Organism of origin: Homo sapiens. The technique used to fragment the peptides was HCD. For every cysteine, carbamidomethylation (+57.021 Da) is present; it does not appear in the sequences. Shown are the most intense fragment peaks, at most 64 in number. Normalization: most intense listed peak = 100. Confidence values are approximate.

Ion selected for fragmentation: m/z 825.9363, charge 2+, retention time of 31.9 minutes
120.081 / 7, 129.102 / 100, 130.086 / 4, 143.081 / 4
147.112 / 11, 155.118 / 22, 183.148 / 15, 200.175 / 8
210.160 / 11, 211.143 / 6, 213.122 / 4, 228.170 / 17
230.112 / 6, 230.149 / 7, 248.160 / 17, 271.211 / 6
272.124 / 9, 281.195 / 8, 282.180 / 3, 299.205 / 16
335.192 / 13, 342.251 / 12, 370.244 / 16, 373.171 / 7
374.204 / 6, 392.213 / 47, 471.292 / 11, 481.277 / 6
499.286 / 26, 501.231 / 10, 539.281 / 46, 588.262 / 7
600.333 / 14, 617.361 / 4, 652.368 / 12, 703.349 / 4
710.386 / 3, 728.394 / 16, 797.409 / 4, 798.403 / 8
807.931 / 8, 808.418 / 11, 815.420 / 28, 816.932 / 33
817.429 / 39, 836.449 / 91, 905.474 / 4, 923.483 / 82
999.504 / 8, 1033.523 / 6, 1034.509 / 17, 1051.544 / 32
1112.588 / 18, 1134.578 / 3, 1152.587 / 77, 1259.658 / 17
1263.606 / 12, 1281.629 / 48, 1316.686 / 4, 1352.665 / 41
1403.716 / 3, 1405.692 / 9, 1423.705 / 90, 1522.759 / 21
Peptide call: KVAAETQSPSLFGSTK
Reliability: very strong, 99%
PTMs: none
Chemical formula: C72H119N19O25
Protein's organism: Homo sapiens
Observed mass: 1649.858 Da
Labelled peaks: y1-18 at 129.10, y8 at 836.45, y14 at 1423.71, y9 at 923.48, y11 at 1152.59, y12 at 1281.63, y4 at 392.21, y5 at 539.28, y13 at 1352.67, parent-17^2+ at 817.43, parent-18^2+ at 816.93, y10 at 1051.54, b8 at 815.42, b5 at 499.29, y15 at 1522.76, b11 at 1112.59, y2 at 248.16, b12 at 1259.66, y10-17 at 1034.51, b2 at 228.17, b7 at 728.39, b3 at 299.21, b4 at 370.24, b6 at 600.33, y3 at 335.19, a4 at 342.25, y6 at 652.37, a5 at 471.29, y1 at 147.11, b2-18 at 210.16, internal AAE at 272.12, y14-18 at 1405.69, b8-17 at 798.40, a2 at 200.18, b10 at 999.50, b3-18 at 281.20, F immonium at 120.08, y2-18 at 230.15, internal AAET at 373.17, y4-18 at 374.20, b2-17 at 211.14, a3 at 271.21, y10-18 at 1033.52, internal TQ at 230.11, b5-18 at 481.28, internal AA at 143.08, y1-17 at 130.09, b8-18 at 797.41, y9-18 at 905.47, b13 at 1316.69, y14-18^2+ at 703.35, b14 at 1403.72, y11-18 at 1134.58, b7-18 at 710.39, b3-17 at 282.18